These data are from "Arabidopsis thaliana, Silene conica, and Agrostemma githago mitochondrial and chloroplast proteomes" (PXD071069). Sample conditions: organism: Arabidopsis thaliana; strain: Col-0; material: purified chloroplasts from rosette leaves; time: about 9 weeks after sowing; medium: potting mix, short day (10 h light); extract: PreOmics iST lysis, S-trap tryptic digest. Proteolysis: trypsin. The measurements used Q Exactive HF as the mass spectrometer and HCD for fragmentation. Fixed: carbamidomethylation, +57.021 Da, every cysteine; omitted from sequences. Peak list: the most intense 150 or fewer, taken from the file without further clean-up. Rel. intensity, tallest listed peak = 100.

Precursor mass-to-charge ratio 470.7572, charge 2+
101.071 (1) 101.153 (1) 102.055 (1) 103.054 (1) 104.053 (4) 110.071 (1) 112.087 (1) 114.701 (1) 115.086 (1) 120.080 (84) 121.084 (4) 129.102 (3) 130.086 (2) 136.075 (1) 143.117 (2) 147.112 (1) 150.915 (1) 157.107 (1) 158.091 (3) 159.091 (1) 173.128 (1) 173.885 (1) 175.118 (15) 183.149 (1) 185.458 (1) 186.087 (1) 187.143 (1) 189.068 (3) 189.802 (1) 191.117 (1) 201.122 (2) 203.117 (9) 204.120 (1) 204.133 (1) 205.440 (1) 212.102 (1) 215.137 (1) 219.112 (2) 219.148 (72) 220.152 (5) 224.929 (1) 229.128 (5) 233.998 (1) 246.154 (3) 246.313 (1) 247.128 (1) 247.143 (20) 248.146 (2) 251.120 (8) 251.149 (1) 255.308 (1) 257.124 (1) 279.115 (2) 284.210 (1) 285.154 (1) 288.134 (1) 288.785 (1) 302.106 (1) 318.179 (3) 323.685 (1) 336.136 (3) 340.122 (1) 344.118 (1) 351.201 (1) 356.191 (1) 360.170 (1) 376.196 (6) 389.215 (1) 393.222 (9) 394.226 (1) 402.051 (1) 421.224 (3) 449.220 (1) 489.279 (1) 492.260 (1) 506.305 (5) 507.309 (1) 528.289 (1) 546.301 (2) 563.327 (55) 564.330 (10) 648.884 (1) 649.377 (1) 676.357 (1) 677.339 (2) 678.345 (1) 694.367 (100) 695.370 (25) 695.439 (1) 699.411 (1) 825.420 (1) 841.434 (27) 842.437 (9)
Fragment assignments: y1 +R = 175.118; y2 +A = 246.154; y3 +F = 393.222; y4 +L = 506.305; y5 +G = 563.327; y6 +M = 694.367; y7 +F = 841.434; y7^2 = 421.224; b2 +VF = 247.143; y1-H2O = 157.107; y1-NH3 = 158.091; y2-NH3 = 229.128; y3-NH3 = 376.196; y4-NH3 = 489.279; y5-NH3 = 546.301; b3-H2O = 360.170; b6-H2O = 677.339; a2 = 219.148; internal MG = 189.068; internal FA-CO = 191.117; internal FA = 219.112; internal FM-CO = 251.120; internal FM = 279.115; internal GLF = 318.179; internal FMG = 336.136; internal GLFA = 389.215; internal FMGL = 449.220; immonium M = 104.053; immonium R-NH3 = 112.087; immonium F = 120.080; immonium F+i = 121.084; a2+i = 220.152; b2+i = 248.146; y3+i = 394.226; y4+i = 507.309; y5+i = 564.330; b6-H2O+i = 678.345; y6+i = 695.370; y7+i = 842.437
Assignment: VFMGLFAR
Reliability: 99%
Other possibilities: n/a
Calculated mass: 939.5000 Da